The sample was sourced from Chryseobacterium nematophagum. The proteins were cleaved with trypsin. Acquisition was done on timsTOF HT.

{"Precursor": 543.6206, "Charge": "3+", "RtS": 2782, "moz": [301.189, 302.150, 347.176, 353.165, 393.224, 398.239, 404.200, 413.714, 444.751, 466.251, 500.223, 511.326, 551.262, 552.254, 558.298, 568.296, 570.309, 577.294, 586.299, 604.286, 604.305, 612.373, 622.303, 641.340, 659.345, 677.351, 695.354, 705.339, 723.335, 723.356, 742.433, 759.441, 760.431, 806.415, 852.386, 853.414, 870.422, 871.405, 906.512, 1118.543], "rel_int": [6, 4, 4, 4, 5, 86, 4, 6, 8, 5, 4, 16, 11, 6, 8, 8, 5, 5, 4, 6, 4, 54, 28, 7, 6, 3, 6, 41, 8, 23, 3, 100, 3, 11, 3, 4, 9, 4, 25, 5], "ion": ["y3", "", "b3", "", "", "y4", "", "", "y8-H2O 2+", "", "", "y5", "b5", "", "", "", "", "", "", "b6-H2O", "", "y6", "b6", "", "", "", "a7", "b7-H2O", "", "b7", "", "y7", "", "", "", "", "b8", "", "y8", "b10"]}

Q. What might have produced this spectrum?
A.
1) M[+15.9949]KAFGATFFTIPGPK, 0.99

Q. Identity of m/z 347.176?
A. The ion observed at m/z 347.176 is b3. It represents the first 3 residues (MKA), charge 1+.

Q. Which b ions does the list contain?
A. b3, b5, b6, b7, b8 and b10.